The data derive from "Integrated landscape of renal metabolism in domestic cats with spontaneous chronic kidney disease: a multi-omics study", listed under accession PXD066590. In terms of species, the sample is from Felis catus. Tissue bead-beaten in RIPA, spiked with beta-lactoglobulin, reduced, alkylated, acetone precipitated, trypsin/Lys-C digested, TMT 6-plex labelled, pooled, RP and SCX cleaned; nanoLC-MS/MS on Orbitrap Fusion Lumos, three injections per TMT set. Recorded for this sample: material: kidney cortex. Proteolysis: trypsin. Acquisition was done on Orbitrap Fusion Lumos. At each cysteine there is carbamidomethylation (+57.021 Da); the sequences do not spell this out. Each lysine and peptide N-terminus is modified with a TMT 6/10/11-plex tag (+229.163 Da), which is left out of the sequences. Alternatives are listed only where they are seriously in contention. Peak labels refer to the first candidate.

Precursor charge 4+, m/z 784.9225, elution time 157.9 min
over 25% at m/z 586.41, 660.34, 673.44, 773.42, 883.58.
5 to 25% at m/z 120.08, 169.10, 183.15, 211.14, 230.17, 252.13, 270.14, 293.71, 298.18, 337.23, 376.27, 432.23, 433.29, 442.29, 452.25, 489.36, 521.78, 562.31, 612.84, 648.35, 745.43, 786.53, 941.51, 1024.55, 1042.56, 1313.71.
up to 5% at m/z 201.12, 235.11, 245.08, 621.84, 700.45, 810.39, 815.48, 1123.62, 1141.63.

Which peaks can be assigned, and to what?
376.27 y1; 489.36 y2; 586.41 y3; 293.71 y3^2; 673.44 y4; 337.23 y4^2; 786.53 y5; 883.58 y6; 442.29 y6^2; 432.23 b2; 660.34 b4; 773.42 b5; 941.51 b7; 1042.56 b8; 1141.63 b9; 1313.71 b11; 433.29 y6-H2O^2; 1024.55 b8-H2O; 1123.62 b9-H2O; 745.43 a5; 169.10 PA internal; 183.15 IP-CO internal; 201.12 TV internal; 211.14 IP internal; 235.11 FS internal; 245.08 ED internal; 252.13 PAT-H2O internal; 270.14 PAT internal; 298.18 TVP internal; 120.08 imm(F); 230.17 intact tag

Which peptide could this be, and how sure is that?
SDVEIPATVTAFSFEDDTVPLSPLK (almost certain, 99%)

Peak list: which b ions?
b2, b4, b5, b7, b8, b9 and b11.

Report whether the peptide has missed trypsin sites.
There are none.

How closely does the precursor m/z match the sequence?
Calc. m/z 784.9231, error -0.8 ppm.